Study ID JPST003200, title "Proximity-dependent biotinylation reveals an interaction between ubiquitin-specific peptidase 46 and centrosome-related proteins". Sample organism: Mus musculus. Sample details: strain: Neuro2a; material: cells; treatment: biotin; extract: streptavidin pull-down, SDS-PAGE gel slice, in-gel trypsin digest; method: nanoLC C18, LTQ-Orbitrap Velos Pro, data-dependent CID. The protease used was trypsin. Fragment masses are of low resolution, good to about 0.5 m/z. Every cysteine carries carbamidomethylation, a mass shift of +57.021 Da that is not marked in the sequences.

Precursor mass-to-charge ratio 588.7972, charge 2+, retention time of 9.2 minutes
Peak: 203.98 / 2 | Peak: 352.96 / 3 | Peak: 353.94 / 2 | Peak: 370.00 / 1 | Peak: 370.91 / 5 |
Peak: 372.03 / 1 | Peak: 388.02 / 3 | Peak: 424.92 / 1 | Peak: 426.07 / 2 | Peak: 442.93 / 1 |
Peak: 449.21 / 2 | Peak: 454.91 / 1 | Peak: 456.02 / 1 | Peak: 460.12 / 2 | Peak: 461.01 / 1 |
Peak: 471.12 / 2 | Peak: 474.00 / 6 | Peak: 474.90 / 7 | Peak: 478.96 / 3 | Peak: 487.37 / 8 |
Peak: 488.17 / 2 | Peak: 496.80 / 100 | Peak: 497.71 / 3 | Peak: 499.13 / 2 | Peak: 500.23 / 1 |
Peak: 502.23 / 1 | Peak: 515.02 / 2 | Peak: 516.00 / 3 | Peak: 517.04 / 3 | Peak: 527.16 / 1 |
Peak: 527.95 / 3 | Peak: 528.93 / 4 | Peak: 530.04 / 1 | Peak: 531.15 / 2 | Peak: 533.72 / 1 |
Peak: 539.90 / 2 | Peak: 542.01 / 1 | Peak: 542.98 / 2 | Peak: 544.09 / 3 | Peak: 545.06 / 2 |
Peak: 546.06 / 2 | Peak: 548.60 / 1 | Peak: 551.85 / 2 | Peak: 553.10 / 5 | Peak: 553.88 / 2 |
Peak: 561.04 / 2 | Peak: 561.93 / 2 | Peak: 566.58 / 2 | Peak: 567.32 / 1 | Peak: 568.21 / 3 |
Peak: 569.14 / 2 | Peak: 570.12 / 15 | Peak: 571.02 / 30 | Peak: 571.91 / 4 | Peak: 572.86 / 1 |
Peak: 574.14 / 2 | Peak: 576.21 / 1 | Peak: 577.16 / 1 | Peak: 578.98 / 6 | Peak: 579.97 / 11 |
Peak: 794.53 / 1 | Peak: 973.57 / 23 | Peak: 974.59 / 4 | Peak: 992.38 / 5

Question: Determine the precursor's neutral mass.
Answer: The calculation (m/z − 1.00728) × 2 returns 1175.580 Da.

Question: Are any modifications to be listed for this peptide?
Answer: None.

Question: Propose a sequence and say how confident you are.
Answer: AIPTTIMNCR - probable

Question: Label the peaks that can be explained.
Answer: y8^2+ at 496.80, precursor-18^2+ at 579.97, y8 at 992.38

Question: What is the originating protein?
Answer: PH domain leucine-rich repeat-containing protein phosphatase 1 (Phlpp1, Q8CHE4), residues 1030 to 1039.

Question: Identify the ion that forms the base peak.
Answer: m/z: 496.80 | Ion: y8^2+ | Description: the last 8 residues (PTTIMNCR), charge 2+

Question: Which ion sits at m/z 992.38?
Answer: The ion at m/z 992.38 is y8, corresponding to the last 8 residues (PTTIMNCR), charge 1+.